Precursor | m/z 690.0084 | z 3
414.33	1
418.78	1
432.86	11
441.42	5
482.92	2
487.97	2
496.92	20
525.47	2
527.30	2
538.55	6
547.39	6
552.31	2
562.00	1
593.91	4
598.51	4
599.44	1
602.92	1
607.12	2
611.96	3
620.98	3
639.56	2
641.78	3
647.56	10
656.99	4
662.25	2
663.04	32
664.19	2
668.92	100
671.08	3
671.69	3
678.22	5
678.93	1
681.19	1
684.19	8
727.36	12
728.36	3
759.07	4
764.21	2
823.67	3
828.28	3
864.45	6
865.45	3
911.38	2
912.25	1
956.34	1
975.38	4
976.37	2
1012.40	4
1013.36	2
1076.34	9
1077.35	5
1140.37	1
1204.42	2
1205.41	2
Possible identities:
1) (+229.16)-ALIAEHQTFM(+15.99)EEM(+15.99)TR - very high
Modified residues: a TMT 6/10/11-plex tag on the N-terminus, oxidation on M10 and oxidation on M13; Monoisotopic mass: 2066.9968 Da; Explained intensity: 34%; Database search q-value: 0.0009; Order not shown by the fragments: A1-I3, M10-E11, E12-R15
Matched peaks: b6(2+) 432.86; b7(2+) 496.92; b3 527.30; b8(2+) 547.39; b4 598.51; b4 M+1 599.44; b9(2+) 620.98; y10-H2O(2+) 662.25; precursor-H2O(3+) 684.19; b5 727.36; b5 M+1 728.36; b11(2+) 759.07; y6 828.28; b6 864.45; b6 M+1 865.45; y7 975.38; y7 M+1 976.37; y8 1076.34; y8 M+1 1077.35; y9 1204.42; y9 M+1 1205.41

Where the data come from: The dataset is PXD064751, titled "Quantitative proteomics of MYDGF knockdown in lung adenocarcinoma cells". Material from Homo sapiens was analysed. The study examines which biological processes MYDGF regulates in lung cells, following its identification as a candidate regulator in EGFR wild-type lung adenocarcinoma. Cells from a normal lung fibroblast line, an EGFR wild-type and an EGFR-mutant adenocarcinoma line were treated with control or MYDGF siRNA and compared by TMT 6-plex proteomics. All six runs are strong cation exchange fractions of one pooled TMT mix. Proteolysis was carried out with trypsin. Note that the data were acquired on Orbitrap Fusion Lumos with CID fragmentation. Fragment masses are of low resolution, good to about 0.5 m/z.